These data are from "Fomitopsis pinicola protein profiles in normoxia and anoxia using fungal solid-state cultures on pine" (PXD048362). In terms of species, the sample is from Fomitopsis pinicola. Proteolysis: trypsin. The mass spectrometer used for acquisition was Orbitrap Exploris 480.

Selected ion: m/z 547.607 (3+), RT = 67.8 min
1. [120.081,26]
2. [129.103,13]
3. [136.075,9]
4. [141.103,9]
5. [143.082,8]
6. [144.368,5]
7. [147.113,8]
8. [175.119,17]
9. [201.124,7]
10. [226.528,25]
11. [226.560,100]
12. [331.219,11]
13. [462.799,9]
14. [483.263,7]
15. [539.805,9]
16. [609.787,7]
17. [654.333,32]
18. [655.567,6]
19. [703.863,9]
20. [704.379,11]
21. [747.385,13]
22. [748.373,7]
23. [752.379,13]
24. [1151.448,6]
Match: M[Oxidation]SVNDLTSALFDRR
Reliability: 0.99
Other possibilities: none
Explained intensity: 33%; Bonds covered: 7 of 13; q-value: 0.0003; Protein match: Tubulin beta chain (FOMPIDRAFT_1021375, S8G5U6); Residues whose order the peaks leave open: N4-D5, T7-D12
Annotated peaks:
y11 2+	654.333
immonium F	120.081
y1	175.119
y13 2+	747.385
y2	331.219
y9 2+	539.805
y12 2+	703.863
y8 2+	483.263